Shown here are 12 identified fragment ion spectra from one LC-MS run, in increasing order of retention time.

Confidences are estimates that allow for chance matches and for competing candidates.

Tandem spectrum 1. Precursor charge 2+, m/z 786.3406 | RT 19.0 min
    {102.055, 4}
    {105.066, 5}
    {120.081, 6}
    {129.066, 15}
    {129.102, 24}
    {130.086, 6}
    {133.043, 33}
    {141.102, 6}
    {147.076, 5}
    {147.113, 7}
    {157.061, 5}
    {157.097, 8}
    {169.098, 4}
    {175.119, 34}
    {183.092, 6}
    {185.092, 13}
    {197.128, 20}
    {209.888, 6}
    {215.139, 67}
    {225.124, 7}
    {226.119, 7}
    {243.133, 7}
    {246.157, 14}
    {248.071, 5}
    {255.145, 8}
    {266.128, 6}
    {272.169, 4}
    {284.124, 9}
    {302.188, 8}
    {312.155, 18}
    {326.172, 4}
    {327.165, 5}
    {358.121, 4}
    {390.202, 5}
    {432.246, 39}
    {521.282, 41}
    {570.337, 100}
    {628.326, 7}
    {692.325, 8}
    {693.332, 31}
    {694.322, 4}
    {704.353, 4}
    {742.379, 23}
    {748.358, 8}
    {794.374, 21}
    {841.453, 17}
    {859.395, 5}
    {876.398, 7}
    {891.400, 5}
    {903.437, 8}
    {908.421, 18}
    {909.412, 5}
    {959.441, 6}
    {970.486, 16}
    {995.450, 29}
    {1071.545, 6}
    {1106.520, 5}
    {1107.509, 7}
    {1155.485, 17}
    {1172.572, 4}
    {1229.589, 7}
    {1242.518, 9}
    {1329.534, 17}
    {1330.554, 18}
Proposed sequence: EISSC[Carbamidomethyl]SNTGDFQAR
ID confidence: 0.99
Close rivals: none close
Chemical formula: C62H98N20O26S
Error: -1.0 ppm
Backbone bonds with an ion: 10 of 13
Source protein: Serine--tRNA ligase (PTTT1_LOCUS23093, A0A8J9X4W0)
Precursor neutral mass: 1570.667 Da
Fragment matches:
a2+	215.139
y4+	521.282
y1+	175.119
C(cam) immonium	133.043
y6+	693.332
y9+	995.450
y7+	794.374
y8+	908.421
b3-H2O+	312.155
y10+	1155.485
y12+	1329.534
y2+	246.157
y11+	1242.518
b2+	243.133
b2-H2O+	225.124
F immonium	120.081
y8-NH3+	891.400
a1+	102.055

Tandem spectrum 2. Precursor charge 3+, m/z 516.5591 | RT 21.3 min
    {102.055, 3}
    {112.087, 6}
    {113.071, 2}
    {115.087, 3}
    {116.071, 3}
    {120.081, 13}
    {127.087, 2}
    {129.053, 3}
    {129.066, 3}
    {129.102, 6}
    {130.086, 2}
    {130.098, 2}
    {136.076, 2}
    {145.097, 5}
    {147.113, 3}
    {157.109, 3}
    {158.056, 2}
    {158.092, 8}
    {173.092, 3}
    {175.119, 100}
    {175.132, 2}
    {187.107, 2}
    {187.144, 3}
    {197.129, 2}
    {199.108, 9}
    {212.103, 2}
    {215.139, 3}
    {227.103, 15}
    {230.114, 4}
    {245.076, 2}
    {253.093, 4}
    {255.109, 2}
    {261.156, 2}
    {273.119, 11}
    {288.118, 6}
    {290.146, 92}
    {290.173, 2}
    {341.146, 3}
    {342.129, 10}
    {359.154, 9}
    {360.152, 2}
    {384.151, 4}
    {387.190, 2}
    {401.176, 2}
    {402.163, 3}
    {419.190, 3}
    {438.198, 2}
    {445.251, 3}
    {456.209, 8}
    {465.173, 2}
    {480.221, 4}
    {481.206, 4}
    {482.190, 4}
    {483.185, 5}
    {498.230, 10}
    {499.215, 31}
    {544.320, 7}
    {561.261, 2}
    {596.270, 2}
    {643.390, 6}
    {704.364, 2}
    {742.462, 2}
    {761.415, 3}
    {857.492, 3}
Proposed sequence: DHTEIFDENGENK
ID confidence: 0.90
Close rivals: none close
Chemical formula: C64H94N18O27
Error: +1.2 ppm
Backbone bonds with an ion: 6 of 12
Source protein: Aminomethyltransferase (GDCT, B7S451)
Precursor neutral mass: 1546.655 Da
Fragment matches:
F immonium	120.081
y1-H2O+	129.102
b4+	483.185
b2+	253.093
E immonium	102.055
y1+	147.113
b4-H2O+	465.173
y2+	261.156
b5+	596.270
y5+	561.261
y1-NH3+	130.086
Looks chimeric with: TADVVVAAAGR, charge 2, m/z 515.29; its peaks: b2+ 173.092, y1+ 175.119, b3+ 288.118, b4+ 387.190, y5+ 445.251, y6+ 544.320, y7+ 643.390, y8+ 742.462

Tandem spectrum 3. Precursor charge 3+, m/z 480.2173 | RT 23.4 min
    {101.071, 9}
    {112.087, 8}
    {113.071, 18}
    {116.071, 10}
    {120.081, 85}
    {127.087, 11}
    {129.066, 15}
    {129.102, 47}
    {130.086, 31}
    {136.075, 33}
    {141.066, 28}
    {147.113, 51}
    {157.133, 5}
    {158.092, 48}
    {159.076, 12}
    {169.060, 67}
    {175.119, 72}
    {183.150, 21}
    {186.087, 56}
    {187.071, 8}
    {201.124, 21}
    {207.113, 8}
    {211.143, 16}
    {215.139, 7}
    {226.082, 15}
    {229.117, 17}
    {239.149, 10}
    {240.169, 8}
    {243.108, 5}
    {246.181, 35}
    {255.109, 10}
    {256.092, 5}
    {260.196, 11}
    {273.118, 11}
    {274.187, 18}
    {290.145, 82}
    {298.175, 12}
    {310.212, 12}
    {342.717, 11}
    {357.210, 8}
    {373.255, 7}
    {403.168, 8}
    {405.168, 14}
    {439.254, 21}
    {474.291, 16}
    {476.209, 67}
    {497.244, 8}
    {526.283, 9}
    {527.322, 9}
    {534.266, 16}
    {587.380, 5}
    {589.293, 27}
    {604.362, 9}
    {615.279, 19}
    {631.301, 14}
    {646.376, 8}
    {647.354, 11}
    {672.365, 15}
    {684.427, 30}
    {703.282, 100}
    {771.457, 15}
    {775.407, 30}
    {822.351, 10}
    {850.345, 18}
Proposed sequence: VRDGC[Carbamidomethyl]DFIADDR
ID confidence: 0.99
Close rivals: none close
Chemical formula: C58H91N19O22S
Error: -0.4 ppm
Backbone bonds with an ion: 6 of 11
Source protein: phosphoserine transaminase (PTTT1_LOCUS269, A0A8J9WZU8)
Precursor neutral mass: 1437.630 Da
Fragment matches:
b6+	703.282
b2-NH3++	120.081
y2+	290.145
y1+	175.119
y4+	476.209
y1-NH3+	158.092
y5+	589.293
b7+	850.345
y3+	405.168
y2-NH3+	273.118
b2-NH3+	239.149
a7+	822.351
R-NH3 immonium	112.087
Looks chimeric with: NASPIVEVK, charge 2, m/z 478.77; its peaks: y1+ 147.113, b2+ 186.087, y2+ 246.181, y4+ 474.291, y5+ 587.380, y6+ 684.427, y7+ 771.457

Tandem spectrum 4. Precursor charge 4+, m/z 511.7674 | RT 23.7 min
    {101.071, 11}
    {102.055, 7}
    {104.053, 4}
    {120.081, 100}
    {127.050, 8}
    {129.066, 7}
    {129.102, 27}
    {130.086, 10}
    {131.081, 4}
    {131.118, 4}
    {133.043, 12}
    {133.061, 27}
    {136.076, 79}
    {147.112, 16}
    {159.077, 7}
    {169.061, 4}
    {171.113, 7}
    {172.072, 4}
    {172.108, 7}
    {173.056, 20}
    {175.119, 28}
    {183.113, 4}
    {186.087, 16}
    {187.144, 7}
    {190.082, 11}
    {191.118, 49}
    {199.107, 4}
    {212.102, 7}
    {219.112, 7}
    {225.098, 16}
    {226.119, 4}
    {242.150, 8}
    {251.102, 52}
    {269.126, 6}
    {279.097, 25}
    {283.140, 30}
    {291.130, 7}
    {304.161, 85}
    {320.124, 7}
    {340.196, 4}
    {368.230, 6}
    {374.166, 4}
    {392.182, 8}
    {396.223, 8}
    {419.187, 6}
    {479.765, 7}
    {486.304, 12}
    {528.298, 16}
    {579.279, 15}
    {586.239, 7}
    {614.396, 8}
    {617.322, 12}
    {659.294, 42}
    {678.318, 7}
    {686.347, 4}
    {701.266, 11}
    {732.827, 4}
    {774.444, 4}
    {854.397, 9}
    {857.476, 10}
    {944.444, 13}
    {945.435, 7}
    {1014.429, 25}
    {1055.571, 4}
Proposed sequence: DYLQGQIGNPTGADKPNKK
ID confidence: 0.90
Close rivals: none close
Chemical formula: C88H142N26O30
Error: +1.0 ppm
Backbone bonds with an ion: 8 of 18
Source protein: fructose-bisphosphate aldolase (Fba3, B7G4R3)
Precursor neutral mass: 2043.040 Da
Fragment matches:
Y immonium	136.076
a2+	251.102
y1-H2O+	129.102
b2+	279.097
y10++	528.298
y1+	147.112
y4+	486.304
Q immonium	101.071
y8+	857.476
y1-NH3+	130.086
y5+	614.396
b3+	392.182
y9++	479.765
internal GNP	269.126
y10+	1055.571
internal KPN	340.196
b3-H2O+	374.166

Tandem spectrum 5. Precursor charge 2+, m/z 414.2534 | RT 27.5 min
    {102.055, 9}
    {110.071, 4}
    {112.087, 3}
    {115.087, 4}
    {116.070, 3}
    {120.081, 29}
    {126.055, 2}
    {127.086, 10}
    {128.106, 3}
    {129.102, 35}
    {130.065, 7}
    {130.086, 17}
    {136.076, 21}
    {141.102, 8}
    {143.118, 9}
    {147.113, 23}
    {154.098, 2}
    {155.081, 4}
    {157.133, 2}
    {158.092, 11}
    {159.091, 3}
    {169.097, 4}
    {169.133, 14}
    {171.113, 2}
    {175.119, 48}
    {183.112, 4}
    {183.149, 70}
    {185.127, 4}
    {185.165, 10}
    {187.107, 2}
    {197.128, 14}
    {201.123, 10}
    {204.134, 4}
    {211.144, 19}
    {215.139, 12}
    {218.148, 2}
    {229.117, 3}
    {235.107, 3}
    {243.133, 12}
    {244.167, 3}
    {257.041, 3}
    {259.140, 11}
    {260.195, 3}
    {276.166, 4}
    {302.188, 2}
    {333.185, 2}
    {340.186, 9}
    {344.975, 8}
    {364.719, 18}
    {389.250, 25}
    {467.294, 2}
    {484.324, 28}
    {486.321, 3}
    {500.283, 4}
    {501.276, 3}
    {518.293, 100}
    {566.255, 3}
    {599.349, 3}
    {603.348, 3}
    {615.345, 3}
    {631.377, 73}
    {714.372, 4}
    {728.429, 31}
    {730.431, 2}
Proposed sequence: VPIEITR
ID confidence: 0.99
Close rivals: none close
Chemical formula: C37H66N10O11
Error: +1.2 ppm
Backbone bonds with an ion: 6 of 6
Source protein: Uncharacterized protein (PHATRDRAFT_48404, B7G707)
Precursor neutral mass: 826.492 Da
Fragment matches:
y4+	518.293
y5+	631.377
internal PI-CO	183.149
y1+	175.119
y6+	728.429
y3+	389.250
internal PI	211.144
y6++	364.719
b2+	197.128
a2+	169.133
internal IE	243.133
internal IT	215.139
y2-NH3+	259.140
y1-NH3+	158.092
E immonium	102.055
internal PIE	340.186
y4-H2O+	500.283
y2+	276.166
R-NH3 immonium	112.087

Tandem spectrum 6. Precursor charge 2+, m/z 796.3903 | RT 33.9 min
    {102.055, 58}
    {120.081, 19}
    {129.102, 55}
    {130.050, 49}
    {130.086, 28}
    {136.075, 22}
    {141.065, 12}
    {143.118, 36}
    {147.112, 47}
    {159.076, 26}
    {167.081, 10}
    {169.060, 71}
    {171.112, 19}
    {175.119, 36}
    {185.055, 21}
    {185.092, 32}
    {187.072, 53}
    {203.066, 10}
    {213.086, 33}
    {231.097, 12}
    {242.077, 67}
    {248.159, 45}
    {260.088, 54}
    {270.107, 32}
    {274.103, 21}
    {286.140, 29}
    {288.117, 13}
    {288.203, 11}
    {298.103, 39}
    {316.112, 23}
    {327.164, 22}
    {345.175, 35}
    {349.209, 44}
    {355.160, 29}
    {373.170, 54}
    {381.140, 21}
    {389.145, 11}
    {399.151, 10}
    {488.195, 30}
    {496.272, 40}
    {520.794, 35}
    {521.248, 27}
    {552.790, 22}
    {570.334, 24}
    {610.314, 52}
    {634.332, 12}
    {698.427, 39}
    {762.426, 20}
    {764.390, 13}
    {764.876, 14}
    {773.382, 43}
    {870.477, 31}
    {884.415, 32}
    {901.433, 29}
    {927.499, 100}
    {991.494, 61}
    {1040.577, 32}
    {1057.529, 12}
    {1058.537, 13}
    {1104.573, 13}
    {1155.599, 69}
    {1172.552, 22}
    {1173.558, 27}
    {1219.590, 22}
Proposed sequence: DSGIDLGGDKLAM[Oxidation]QR
ID confidence: 0.99
Close rivals: none close
Chemical formula: C64H110N20O25S
Error: -0.7 ppm
Backbone bonds with an ion: 9 of 14
Source protein: Heat shock protein 70 (PTTT1_LOCUS3339, A0A8J9X113)
Precursor neutral mass: 1590.766 Da
Fragment matches:
y9-CH4SO+	927.499
y11-CH4SO+	1155.599
b3-H2O+	242.077
y9+	991.494
b3+	260.088
b4+	373.170
y11++	610.314
y6-CH4SO+	698.427
y1+	175.119
a4+	345.175
y10-CH4SO++	520.794
y10-CH4SO+	1040.577
y8-CH4SO+	870.477
b5+	488.195
b4-H2O+	355.160
internal GID	286.140
y4+	521.248
y5-CH4SO+	570.334
y11+	1219.590
y10++	552.790
b2-H2O+	185.055
y6+	762.426
parent-CH4SO++	764.390
y10+	1104.573
y5+	634.332
b2+	203.066

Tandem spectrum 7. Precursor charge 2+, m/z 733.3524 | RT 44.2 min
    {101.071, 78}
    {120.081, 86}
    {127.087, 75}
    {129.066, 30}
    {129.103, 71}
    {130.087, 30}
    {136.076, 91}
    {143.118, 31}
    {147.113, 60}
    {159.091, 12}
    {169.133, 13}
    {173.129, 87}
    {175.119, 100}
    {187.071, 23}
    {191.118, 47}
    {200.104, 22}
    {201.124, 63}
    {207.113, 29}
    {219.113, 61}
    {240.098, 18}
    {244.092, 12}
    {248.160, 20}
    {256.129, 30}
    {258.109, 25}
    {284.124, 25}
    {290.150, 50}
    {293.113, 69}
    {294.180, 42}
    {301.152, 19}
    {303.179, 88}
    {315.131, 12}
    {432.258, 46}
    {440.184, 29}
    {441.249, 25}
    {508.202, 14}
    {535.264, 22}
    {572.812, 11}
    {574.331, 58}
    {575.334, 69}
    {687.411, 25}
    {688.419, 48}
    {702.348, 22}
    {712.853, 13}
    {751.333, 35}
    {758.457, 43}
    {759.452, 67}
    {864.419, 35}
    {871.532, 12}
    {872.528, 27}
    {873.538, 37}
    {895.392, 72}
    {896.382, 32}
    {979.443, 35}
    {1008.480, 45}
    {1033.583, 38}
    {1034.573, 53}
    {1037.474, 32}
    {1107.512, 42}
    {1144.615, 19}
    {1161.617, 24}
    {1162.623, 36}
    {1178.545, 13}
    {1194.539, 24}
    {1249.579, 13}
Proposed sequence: SLAGEIGQEYDQR
ID confidence: 0.99
Close rivals: none close
Chemical formula: C61H96N18O24
Error: +3.9 ppm
Backbone bonds with an ion: 6 of 12
Source protein: RPN1 N-terminal domain-containing protein (PTTT1_LOCUS24838, A0A8J9T446)
Precursor neutral mass: 1464.690 Da
Fragment matches:
y1+	175.119
Y immonium	136.076
y2+	303.179
a2+	173.129
Q immonium	101.071
y7+	895.392
b2+	201.124
y8+	1008.480
internal AGE	258.109
y10+	1194.539
internal AGE-H2O	240.098
internal GQE	315.131

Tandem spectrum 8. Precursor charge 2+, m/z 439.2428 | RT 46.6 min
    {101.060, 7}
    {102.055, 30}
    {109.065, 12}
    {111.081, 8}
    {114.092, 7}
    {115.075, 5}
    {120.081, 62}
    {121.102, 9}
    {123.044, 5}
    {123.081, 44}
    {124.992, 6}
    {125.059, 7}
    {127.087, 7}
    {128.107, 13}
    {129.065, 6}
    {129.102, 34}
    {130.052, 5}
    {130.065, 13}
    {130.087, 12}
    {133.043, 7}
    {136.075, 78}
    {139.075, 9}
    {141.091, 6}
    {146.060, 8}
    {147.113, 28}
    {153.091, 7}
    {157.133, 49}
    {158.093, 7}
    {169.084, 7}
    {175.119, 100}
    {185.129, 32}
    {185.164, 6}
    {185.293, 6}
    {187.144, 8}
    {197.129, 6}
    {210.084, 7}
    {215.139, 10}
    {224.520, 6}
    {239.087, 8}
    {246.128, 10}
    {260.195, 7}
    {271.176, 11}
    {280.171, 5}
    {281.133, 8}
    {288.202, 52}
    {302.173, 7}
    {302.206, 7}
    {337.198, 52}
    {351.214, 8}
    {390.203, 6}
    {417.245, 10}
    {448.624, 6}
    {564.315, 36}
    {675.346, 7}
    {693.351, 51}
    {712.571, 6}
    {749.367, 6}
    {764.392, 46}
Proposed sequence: LAEFELR
ID confidence: 0.99
Close rivals: none close
Chemical formula: C40H64N10O12
Error: +0.6 ppm
Backbone bonds with an ion: 6 of 6
Source protein: Biotin carboxylase (ACC2, B7GEB5)
Precursor neutral mass: 876.471 Da
Fragment matches:
y1+	175.119
F immonium	120.081
y2+	288.202
y5+	693.351
a2+	157.133
y6+	764.392
y4+	564.315
b2+	185.129
E immonium	102.055
y2-NH3+	271.176
y3+	417.245
y1-NH3+	158.093
y5-H2O+	675.346
internal FEL	390.203

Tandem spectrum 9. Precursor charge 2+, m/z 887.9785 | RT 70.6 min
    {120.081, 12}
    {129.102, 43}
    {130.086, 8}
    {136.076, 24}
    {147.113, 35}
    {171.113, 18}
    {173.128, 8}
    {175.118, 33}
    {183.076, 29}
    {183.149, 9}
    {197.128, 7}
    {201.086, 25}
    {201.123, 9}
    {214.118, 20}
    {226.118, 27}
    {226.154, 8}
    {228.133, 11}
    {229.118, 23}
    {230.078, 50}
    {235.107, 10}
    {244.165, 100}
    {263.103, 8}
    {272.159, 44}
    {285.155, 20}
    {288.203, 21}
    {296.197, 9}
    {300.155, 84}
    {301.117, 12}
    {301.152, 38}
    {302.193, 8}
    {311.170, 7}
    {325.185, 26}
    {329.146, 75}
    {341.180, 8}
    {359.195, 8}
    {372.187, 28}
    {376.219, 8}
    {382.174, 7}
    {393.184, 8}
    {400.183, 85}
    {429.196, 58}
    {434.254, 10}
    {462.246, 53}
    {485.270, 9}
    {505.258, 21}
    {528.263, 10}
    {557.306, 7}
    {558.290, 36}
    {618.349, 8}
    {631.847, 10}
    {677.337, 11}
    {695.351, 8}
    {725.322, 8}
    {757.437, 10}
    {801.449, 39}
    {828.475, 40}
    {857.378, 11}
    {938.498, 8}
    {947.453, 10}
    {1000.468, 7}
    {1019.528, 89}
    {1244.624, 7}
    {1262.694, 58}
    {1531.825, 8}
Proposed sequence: DGGVAIPQVHPVVFDPK
ID confidence: 0.99
Close rivals: none close
Chemical formula: C82H127N21O23
Error: +0.6 ppm
Backbone bonds with an ion: 9 of 16
Source protein: Carbonic anhydrase (ptca2, Q5W8G5)
Precursor neutral mass: 1773.942 Da
Fragment matches:
y2+	244.165
b5+	400.183
b4+	329.146
y11+	1262.694
internal PQVH	462.246
b3+	230.078
y1-H2O+	129.102
y7+	801.449
a4+	301.152
internal PVVFD	558.290
y1+	147.113
a5+	372.187
internal PQV	325.185
internal GGV	214.118
internal GGVA	285.155
F immonium	120.081
internal GVA	228.133
y11++	631.847
internal PVV	296.197
y8+	938.498
y1-NH3+	130.086
y3-H2O+	341.180
y2-H2O+	226.154
y3+	359.195
b5-H2O+	382.174

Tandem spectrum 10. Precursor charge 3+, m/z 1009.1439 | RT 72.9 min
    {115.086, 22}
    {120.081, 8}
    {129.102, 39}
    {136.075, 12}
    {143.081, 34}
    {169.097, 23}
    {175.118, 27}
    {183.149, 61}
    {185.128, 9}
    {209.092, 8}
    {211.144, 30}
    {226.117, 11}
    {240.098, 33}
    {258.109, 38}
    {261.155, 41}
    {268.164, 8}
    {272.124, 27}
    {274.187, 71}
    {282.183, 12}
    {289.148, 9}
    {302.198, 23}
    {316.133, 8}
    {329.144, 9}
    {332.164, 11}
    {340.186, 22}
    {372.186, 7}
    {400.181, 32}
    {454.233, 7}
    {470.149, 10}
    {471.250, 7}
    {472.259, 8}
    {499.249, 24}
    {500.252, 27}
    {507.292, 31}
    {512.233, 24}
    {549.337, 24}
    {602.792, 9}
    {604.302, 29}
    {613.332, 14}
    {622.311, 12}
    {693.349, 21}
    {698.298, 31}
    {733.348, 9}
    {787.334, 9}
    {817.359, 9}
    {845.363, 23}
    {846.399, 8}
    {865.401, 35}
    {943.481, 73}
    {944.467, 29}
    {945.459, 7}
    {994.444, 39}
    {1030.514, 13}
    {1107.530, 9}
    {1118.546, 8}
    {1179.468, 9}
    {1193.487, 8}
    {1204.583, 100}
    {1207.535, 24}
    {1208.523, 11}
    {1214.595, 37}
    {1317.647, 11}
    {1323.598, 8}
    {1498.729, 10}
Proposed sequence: AAEQVLM[Oxidation]ADNDNKEYLPIEGDADFVNK
ID confidence: 0.99
Close rivals: none close
Chemical formula: C130H201N33O48S
Error: +2.5 ppm
Backbone bonds with an ion: 14 of 26
Source protein: aspartate transaminase (AAT_1, B7G9Y7)
Precursor neutral mass: 3024.410 Da
Fragment matches:
y11+	1204.583
y2+	261.155
y9+	994.444
y1-H2O+	129.102
y8+	865.401
b2+	143.081
b4+	400.181
y4+	507.292
y5-H2O+	604.302
b3+	272.124
internal PIEGD	512.233
y21++	1207.535
b5+	499.249
internal PIE	340.186
a2+	115.086
y6+	693.349
Y immonium	136.075
y5+	622.311
internal LM[Oxidation]A	332.164
y12+	1317.647
y11++	602.792
y10+	1107.530
internal AEQ	329.144
F immonium	120.081
a4+	372.186

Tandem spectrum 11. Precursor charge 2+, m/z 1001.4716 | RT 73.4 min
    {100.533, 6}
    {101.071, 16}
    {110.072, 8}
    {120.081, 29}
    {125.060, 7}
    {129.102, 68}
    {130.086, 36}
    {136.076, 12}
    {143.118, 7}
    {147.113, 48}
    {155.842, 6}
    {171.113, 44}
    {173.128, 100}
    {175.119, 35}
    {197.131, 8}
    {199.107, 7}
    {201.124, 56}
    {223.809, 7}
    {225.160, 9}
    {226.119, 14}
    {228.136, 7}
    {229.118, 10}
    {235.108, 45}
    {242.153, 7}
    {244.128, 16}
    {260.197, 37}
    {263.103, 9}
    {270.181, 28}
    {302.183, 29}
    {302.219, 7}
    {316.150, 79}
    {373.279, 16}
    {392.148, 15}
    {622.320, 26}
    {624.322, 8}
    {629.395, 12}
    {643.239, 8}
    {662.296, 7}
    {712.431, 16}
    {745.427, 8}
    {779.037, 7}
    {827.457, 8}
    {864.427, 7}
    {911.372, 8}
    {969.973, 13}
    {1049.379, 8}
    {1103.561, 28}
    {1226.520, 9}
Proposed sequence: SIDFEDKFEDM[Oxidation]GAQLIK
ID confidence: 0.90
Close rivals: none close
Chemical formula: C88H136N20O31S
Error: -5.7 ppm
Backbone bonds with an ion: 7 of 16
Source protein: Mitochondria-targeted chaperonin (CPN60_1, B7FQ72)
Precursor neutral mass: 2000.929 Da
Fragment matches:
a2+	173.128
b3+	316.150
y1-H2O+	129.102
b2+	201.124
y1+	147.113
internal DF-CO	235.108
y2+	260.197
y1-NH3+	130.086
F immonium	120.081
internal DK	244.128
y7-CH4SO+	712.431
y3+	373.279
Q immonium	101.071
internal DFE	392.148
y6+	629.395
internal ID	229.118
b10+	1226.520
internal DF	263.103
y8-CH4SO+	827.457

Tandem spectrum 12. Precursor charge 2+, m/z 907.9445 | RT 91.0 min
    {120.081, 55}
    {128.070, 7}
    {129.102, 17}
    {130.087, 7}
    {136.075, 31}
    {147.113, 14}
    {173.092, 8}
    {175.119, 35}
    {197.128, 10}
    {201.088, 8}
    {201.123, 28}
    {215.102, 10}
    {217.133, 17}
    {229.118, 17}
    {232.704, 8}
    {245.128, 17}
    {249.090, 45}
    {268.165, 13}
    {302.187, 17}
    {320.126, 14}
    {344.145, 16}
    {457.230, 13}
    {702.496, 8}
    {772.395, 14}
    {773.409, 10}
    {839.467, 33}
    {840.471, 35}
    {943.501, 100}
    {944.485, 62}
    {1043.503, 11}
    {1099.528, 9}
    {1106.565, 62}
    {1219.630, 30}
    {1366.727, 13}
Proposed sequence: M[Oxidation]TAEFIYPVAIEAGMR
ID confidence: 0.90
Close rivals: none close
Chemical formula: C81H127N19O24S2
Error: +0.1 ppm
Backbone bonds with an ion: 6 of 15
Source protein: Elongation factor Tu, chloroplastic (tufA, A0T0K6)
Precursor neutral mass: 1813.874 Da
Fragment matches:
y9+	943.501
y10+	1106.565
F immonium	120.081
b2+	249.090
y1+	175.119
Y immonium	136.075
b3+	320.126
y12+	1366.727
internal PVA	268.165
internal PV	197.128
internal AE	201.088
internal TA	173.092

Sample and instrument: Organism: Phaeodactylum tricornutum. Conditions of this sample: strain: Pt1 CCMP2561; material: cells; time: 7 days. Digestion enzyme: trypsin. Measured on Q Exactive HF (HCD).